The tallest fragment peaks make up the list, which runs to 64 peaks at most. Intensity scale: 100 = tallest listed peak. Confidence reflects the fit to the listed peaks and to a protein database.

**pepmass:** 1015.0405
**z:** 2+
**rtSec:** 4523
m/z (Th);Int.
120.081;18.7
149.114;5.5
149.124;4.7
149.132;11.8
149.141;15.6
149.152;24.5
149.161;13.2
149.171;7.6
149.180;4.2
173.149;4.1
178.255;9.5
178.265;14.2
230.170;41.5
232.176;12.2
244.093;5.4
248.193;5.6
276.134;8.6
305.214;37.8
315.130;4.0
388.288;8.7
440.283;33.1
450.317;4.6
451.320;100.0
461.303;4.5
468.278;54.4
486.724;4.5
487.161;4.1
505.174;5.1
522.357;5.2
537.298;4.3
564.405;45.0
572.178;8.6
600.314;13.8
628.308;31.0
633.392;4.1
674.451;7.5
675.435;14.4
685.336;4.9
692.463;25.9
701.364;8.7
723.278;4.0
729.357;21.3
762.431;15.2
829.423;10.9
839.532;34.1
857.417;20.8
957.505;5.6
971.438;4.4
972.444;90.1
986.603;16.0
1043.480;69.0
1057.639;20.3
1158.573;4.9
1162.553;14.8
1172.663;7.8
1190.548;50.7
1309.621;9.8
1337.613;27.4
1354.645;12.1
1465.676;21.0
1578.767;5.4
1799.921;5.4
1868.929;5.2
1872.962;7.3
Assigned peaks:
* 451.320 = y1
* 972.444 = b5
* 1043.480 = b6
* 468.278 = b1
* 1190.548 = b7
* 564.405 = y2
* 305.214 = intact tag
* 839.532 = y4
* 440.283 = a1
* 628.308 = b2
* 1337.613 = b8
* 692.463 = y3
* 729.357 = b3
* 1465.676 = b9
* 857.417 = b4
* 1057.639 = y6
* 120.081 = imm. F
* 986.603 = y5
* 1162.553 = a7
* 675.435 = y3-NH3
* 600.314 = a2
* 829.423 = a4
* 1309.621 = a8
* 701.364 = a3
* 276.134 = int(FQ)
* 1172.663 = y7
* 674.451 = y3-H2O
* 244.093 = int(QD)
* 1578.767 = b10
* 505.174 = int(C(cam)TQD)
* 315.130 = int(QDA)
Peptide: (tmtpro)-YC(cam)TQDAFFQIK(tmtpro) [very high, 99%]
Modified residues: a TMTpro tag on the N-terminus, carbamidomethylation on C2 and a TMTpro tag on K11 | Formula: C81[13C]14H143N17[15N]4O25S | Precursor mass error: +1.4 ppm | Bonds covered: 10 of 10 | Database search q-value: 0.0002 | Measured neutral mass: 2028.066 Da | Stretches of unproven order: none

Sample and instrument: The sample was taken from Mus musculus. Conditions of this sample: material: heart. Digestion of the proteins employed trypsin. Acquired on Orbitrap Fusion Lumos with HCD.